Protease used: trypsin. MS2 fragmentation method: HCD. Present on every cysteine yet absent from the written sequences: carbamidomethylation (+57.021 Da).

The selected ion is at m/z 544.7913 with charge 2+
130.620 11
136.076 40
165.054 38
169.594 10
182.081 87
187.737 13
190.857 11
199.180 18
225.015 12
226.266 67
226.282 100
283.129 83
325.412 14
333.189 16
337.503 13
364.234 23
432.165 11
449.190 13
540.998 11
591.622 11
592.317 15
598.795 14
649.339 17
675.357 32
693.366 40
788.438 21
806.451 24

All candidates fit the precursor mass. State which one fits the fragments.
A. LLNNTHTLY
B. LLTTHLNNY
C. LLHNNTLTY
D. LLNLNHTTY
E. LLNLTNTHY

Result: C, LLHNNTLTY. In terms of matched b and y ions, the counts are 2 for A, 1 for B, 6 for C, 3 for D and 1 for E.

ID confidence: secure
Marked peaks:
- imm(Y), 136.076
- y_1+, 182.081
- a_2+, 199.180
- y_2+, 283.129
- b_3+, 364.234
- b_5+, 592.317
- b_6-H2O+, 675.357
- b_6+, 693.366
- b_7-H2O+, 788.438
- b_7+, 806.451